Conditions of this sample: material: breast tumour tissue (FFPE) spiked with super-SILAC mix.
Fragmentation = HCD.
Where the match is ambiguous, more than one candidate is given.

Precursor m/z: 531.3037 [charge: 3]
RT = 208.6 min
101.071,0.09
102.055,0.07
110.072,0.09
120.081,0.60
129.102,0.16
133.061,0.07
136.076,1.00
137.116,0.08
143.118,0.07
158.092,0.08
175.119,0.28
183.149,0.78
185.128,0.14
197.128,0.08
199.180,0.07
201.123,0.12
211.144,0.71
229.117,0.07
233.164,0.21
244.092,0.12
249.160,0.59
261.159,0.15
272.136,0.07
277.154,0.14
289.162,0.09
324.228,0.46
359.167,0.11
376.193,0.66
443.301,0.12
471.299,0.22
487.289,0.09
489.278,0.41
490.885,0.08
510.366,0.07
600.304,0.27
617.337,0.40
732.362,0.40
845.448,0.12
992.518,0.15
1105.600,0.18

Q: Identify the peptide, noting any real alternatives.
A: YLPILFIDQLSNR - 99%

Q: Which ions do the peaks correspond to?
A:
175.119,y(1)
289.162,y(2)
376.193,y(3)
489.278,y(4)
617.337,y(5)
732.362,y(6)
845.448,y(7)
992.518,y(8)
1105.600,y(9)
277.154,b(2)
487.289,b(4)
158.092,y(1)-NH3
272.136,y(2)-NH3
359.167,y(3)-NH3
600.304,y(5)-NH3
249.160,a(2)
183.149,internal-LP-CO
201.123,internal-LS
211.144,internal-LP
229.117,internal-ID
233.164,internal-LF-CO
244.092,internal-DQ
261.159,internal-LF
324.228,internal-LPI
471.299,internal-PILF
101.071,Imm-Q
120.081,Imm-F
136.076,Imm-Y

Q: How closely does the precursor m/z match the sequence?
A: The theoretical value, m/z 531.2996, yields a relative error of +7.7 ppm.

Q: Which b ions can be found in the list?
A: b2 and b4.

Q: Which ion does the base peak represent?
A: The peak at m/z 136.076 is Imm-Y: the immonium ion of tyrosine.